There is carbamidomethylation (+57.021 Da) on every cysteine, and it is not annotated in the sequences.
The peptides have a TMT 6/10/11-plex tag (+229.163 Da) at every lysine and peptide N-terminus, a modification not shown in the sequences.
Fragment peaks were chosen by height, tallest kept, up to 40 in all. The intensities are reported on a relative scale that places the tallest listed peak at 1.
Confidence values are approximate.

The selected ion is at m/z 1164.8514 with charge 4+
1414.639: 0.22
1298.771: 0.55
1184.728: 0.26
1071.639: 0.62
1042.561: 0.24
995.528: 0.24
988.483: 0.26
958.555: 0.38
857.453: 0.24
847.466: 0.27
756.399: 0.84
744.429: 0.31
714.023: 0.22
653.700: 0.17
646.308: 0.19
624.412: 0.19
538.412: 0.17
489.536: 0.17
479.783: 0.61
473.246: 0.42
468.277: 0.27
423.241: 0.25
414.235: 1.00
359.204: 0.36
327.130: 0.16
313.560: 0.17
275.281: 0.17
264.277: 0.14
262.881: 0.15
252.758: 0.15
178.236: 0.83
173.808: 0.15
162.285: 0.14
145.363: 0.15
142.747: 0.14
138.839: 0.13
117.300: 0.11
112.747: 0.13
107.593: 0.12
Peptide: THLYTLILNPDNSFEILVDQSVVNSGNLLNDMTPSVNPSR
Est. probability: 90%
Alternatives: -
PTMs: only the fixed ones; Molecular formula: C201[13C]4H328N53[15N]O67S; Calculated monoisotopic mass: 4655.3744 Da; Precursor mass error: +0.4 ppm; Bonds covered: 12 of 39; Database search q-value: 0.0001; From protein: Calnexin (CANX, A0ABI7ZKC6); Organism: Felis catus; Neutral mass: 4655.376 Da; Order taken from the database: T1-H2, L3-Y4, P10-D31, P34-V36, P38-R40
Interpreted peaks: b5-H2O++ (414.235), y7 (756.399), b7 (1071.639), b6++ (479.783), b9 (1298.771), y4 (473.246), b6 (958.555), y3 (359.204), b4 (744.429), b2 (468.277), b13-H2O++ (847.466), y9 (988.483), b8 (1184.728), b5++ (423.241), b16-NH3++ (1042.561), y8 (857.453), int(NPD) (327.130)

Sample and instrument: The biological material was derived from Felis catus. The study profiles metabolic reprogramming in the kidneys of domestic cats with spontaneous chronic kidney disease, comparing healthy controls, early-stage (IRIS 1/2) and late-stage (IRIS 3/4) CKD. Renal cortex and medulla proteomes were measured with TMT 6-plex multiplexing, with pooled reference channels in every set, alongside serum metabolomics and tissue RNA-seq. The enzyme used for digestion was trypsin. The peptides were measured on Orbitrap Fusion Lumos.